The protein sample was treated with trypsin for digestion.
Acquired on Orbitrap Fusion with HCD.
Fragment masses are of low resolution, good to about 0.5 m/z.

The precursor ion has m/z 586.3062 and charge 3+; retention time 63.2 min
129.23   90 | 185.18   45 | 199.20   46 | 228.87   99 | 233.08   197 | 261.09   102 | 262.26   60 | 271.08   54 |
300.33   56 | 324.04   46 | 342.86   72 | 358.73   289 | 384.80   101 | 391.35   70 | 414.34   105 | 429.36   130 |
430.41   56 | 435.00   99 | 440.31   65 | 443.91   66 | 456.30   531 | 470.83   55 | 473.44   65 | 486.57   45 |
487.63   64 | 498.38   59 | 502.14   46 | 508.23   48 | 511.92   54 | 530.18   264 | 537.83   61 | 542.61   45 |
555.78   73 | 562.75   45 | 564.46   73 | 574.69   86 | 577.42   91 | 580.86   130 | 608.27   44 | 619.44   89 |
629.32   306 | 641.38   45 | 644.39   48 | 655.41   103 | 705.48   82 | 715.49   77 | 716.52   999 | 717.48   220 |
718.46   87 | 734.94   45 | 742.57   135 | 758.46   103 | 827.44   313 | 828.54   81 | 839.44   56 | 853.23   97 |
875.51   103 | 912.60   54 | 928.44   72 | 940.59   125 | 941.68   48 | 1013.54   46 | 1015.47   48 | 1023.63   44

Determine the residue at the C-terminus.
Arginine, symbol R.

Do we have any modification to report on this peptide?
No, none to report.

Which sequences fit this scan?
{"LAHEGGFDLTPYPALR": "99%"}

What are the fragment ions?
{"b2": 185.18, "y4²⁺": 228.87, "y6²⁺": 358.73, "b8²⁺": 414.34, "y4": 456.30, "b9²⁺": 470.83, "b5": 508.23, "y5": 619.44, "y6": 716.52, "y6 isotope": 717.48, "b8": 827.44, "b8 isotope": 828.54, "b9": 940.59, "b9 isotope": 941.68, "b10-H2O": 1023.63}

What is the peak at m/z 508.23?
What appears at m/z 508.23 is b5, namely the first 5 residues (LAHEG), charge 1+.

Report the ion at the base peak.
m/z 716.52 is y6: the last 6 residues (PYPALR), charge 1+.

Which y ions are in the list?
y4, y5 and y6.